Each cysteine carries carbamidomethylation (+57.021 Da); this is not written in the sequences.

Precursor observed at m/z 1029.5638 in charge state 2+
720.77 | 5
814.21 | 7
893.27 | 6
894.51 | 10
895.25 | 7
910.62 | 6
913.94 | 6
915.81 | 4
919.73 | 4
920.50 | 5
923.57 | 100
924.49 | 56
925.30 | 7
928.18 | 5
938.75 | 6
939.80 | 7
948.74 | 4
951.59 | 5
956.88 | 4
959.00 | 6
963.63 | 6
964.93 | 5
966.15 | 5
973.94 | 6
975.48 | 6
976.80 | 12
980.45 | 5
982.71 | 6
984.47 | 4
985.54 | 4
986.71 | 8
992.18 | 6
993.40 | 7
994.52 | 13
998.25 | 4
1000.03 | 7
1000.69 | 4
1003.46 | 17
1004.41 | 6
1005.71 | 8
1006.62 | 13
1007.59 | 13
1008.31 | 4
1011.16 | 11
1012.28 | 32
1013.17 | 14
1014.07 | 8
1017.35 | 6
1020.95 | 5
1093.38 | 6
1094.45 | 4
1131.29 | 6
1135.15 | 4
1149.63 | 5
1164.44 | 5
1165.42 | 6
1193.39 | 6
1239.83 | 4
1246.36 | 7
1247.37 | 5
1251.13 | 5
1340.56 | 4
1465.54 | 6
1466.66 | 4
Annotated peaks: none made
Proposed peptide: none found
Precursor neutral mass: 2057.113 Da

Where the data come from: The digest was prepared with trypsin. The technique used to fragment the peptides was CID. The fragment scans are low resolution (about ±0.5 m/z).